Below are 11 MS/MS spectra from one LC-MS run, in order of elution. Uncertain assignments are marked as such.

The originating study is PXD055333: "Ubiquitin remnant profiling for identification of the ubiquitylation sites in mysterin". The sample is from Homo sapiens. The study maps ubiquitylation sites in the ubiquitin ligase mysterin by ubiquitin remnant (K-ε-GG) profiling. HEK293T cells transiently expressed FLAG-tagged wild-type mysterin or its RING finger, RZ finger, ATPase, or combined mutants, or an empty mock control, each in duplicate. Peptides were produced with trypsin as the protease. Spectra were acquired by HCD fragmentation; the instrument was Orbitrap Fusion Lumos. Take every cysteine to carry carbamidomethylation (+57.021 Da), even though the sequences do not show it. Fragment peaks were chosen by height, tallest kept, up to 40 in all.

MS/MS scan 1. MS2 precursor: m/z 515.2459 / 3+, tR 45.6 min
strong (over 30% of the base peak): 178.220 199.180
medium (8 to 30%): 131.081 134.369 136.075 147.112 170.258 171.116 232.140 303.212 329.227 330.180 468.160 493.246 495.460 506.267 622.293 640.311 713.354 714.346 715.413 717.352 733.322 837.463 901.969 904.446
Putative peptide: SK[GG]YFPGQESQMK, 90%
Chemical formula: C67H102N18O22S | Theoretical neutral mass: 1542.7137 Da | Bonds covered: 5 of 11 | Measured neutral mass: 1542.716 Da
Annotation: 493.25: b3, 640.31: b4, 622.29: y5, 136.08: imm(Y), 733.32: y6-NH3, 147.11: y1, 904.45: b7-H2O, 330.18: b2

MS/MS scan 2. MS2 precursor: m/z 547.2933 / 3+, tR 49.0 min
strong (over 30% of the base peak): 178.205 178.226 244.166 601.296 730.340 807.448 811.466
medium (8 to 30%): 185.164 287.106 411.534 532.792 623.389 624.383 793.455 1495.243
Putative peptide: K[GG]PALVSTVEGGQDPK, 90%
Chemical formula: C70H118N20O25 | Theoretical neutral mass: 1638.8577 Da | Bonds covered: 5 of 14 | Measured neutral mass: 1638.858 Da
Annotation: 730.34: y7, 244.17: y2, 601.30: y6, 811.47: b7, 793.46: b7-H2O, 623.39: b5

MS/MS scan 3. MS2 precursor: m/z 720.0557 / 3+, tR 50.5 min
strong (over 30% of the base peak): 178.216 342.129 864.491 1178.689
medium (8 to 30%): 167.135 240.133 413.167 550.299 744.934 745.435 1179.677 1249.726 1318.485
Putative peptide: [Acetyl]-SETAPAAPAAAPPAEKAPVK[GG]K, 40%; or [Acetyl]-SETAPAAPAAAPPAEK[GG]APVKK, 20%
Localization is not certain.
Measured neutral mass: 2157.145 Da
Annotation, taking the likeliest candidate: 1178.69: y10, 342.13: b3-H2O, 864.49: y17++, 413.17: b4-H2O, 745.44: y14++ isotope, 744.93: y14++, 1249.73: y11, 240.13: int(APA)

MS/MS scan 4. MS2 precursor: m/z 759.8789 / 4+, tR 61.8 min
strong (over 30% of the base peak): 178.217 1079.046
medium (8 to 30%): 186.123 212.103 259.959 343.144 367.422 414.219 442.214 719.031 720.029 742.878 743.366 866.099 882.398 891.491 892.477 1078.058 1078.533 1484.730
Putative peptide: MPNVPNTQPAIM[Oxidation]K[GG]PTEEHPAYTQIAK, 60%
Measured neutral mass: 3035.486 Da
Annotation: 891.49: y8, 442.21: b4, 742.88: y13++, 414.22: a4, 882.40: b8, 719.03: y18+++, 1078.06: y18++, 343.14: b3, 1484.73: y13

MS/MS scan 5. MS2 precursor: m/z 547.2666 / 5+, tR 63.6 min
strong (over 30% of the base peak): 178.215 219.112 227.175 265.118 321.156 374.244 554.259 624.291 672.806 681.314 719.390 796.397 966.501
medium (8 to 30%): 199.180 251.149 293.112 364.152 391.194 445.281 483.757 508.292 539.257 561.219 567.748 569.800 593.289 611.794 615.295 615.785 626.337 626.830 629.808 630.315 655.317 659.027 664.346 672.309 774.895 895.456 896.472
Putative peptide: NLHDALSGHTSNNIYEAVK[GG]YSER, 90%
Chemical formula: C116H178N36O41 | Theoretical neutral mass: 2731.2950 Da | Bonds covered: 8 of 22 | Measured neutral mass: 2731.297 Da
Annotation: 681.31: b13++, 554.26: y4, 624.29: b12++, 796.40: y5, 966.50: y7, 265.12: int(YE-CO), 672.81: b13-NH3++, 391.19: y3, 293.11: int(YE), 615.79: b12-NH3++, 630.32: y9++ isotope, 664.35: b6, 629.81: y9++, 251.15: int(LH), 364.15: int(YEA), 483.76: y7++, 672.31: b13-H2O++

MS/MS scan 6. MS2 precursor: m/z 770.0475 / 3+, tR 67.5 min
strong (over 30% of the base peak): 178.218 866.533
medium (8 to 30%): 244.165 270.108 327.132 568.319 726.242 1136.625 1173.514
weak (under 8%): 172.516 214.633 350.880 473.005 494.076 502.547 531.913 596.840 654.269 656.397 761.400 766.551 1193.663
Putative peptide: ASEAK[GG]EGEEAGPGDPLLEAVPK, 90%
Chemical formula: C98H158N26O38 | Theoretical neutral mass: 2307.1230 Da | Bonds covered: 6 of 21 | Measured neutral mass: 2307.121 Da
Annotation: 866.53: y8, 568.32: y11++, 270.11: b3-H2O, 244.17: y2, 327.13: int(GPGD), 1173.51: b11, 761.40: y15++, 656.40: y6, 596.84: y12++

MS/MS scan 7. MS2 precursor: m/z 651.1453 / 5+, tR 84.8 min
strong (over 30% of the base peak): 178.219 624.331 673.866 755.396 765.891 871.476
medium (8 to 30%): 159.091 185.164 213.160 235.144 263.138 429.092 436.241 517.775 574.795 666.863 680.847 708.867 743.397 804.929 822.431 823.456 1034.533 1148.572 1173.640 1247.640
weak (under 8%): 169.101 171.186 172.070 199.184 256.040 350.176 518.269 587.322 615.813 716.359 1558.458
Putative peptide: LVEGILHAPDAGWGNLVYVVNYPK[GG]DNKR, 45%; or LVEGILHAPDAGWGNLVYVVNYPKDNK[GG]R, 40%
Localization is not certain.
Measured neutral mass: 3250.690 Da
Annotation, taking the likeliest candidate: 755.40: y11++, 624.33: y9++, 871.48: y6, 673.87: y10++, 765.89: b15++, 574.80: y8++, 822.43: b16++, 804.93: y12++, 235.14: int(VY-CO), 213.16: b2, 185.16: a2, 708.87: b14++, 1034.53: y7, 159.09: imm(W), 263.14: int(VY), 1148.57: y8, 1247.64: y9, 517.78: y7++, 1173.64: b12, 436.24: y6++, 615.81: y9-NH3++, 587.32: b12++, 172.07: int(GN)

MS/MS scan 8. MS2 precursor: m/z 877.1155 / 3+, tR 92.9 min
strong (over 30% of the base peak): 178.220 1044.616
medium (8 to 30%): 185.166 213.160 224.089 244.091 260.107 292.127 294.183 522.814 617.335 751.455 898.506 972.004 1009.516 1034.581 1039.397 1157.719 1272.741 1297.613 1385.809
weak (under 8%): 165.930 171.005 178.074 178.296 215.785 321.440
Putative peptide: MQDTSVSFGYQLDLPK[GG]ANLLFK, 90%
Chemical formula: C119H185N29O36S | Theoretical neutral mass: 2628.3258 Da | Bonds covered: 6 of 21 | Measured neutral mass: 2628.325 Da
Annotation: 1044.62: y8, 522.81: y8++, 1385.81: y11, 260.11: b2, 1272.74: y10, 1157.72: y9, 294.18: y2

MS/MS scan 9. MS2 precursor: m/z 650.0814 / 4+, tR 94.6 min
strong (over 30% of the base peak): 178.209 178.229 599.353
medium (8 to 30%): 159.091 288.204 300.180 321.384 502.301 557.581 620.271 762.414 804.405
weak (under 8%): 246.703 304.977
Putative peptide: EK[GG]LDQLKQEFEFWYPVDLR, 30%; or EKLDQLK[GG]QEFEFWYPVDLR, 25%
Localization is not certain.
Measured neutral mass: 2596.296 Da
Annotation, taking the likeliest candidate: 599.35: y5, 288.20: y2, 159.09: imm(W), 300.18: y5++, 762.41: y6, 502.30: y4

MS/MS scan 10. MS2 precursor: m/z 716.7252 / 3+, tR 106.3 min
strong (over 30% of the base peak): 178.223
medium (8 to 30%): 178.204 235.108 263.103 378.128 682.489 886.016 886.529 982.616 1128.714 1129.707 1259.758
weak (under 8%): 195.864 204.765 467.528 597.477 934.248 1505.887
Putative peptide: FDDPGLMLMGFK[GG]PLVLLK, 90%
Chemical formula: C101H162N22O25S2 | Theoretical neutral mass: 2147.1523 Da | Bonds covered: 5 of 17 | Measured neutral mass: 2147.154 Da
Annotation: 682.49: y6, 1128.71: y9, 263.10: b2, 1259.76: y10, 235.11: a2, 886.02: y15++, 378.13: b3

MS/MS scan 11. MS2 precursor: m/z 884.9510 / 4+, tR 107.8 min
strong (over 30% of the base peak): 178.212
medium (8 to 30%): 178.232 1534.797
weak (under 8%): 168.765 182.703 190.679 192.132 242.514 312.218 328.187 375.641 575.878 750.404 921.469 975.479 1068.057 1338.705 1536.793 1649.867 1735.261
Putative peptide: VIDVFAMPQSGTGVSVEAVDPVFQAK[GG]MLDMLK, 60%
Measured neutral mass: 3535.775 Da
Annotation: 1534.80: y12, 1338.71: y10, 1649.87: y13, 328.19: b3, 750.40: y6, 1068.06: y18++